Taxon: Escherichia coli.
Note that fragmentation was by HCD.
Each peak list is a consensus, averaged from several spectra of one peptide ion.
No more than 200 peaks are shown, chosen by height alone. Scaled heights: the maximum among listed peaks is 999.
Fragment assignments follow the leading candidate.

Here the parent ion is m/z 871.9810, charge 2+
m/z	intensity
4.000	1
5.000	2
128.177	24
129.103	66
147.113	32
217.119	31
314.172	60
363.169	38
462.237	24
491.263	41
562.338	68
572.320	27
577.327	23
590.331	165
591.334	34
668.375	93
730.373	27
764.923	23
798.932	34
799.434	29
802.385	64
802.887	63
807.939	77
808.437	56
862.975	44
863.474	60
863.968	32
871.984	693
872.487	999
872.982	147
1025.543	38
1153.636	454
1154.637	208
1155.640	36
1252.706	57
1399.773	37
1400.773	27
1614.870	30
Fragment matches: y1-H2O at 129.10, y1 at 147.11, int SGAF at 363.17, b5 at 491.26, a6 at 562.34, b6-H2O at 572.32, y11++ at 577.33, b6 at 590.33, b6 iso1 at 591.33, y7 at 730.37, b16++ at 798.93, b16++ iso1 at 799.43, y16++ at 807.94, y16++ iso1 at 808.44, parent-H2O++ at 862.98, parent-NH3++ at 863.47, parent-NH3++ iso1 at 863.97, parent++ at 871.98, parent++ iso1 at 872.49, parent++ iso2 at 872.98, y11 at 1153.64, y11 iso1 at 1154.64, y11 iso2 at 1155.64, y12 at 1252.71, y13 at 1399.77, y13 iso1 at 1400.77, y16 at 1614.87
First choice: KSGAFVPGIRPGEQTAK (prob. 90%)
PTMs: none | Molecular formula: C77H127N23O23 | Theoretical neutral mass: 1741.9475 Da | Share of listed intensity explained: 89% | Protein match: Protein translocase subunit SecY (secY, P0AGA2) | Location: 348-364 | Organism: Escherichia coli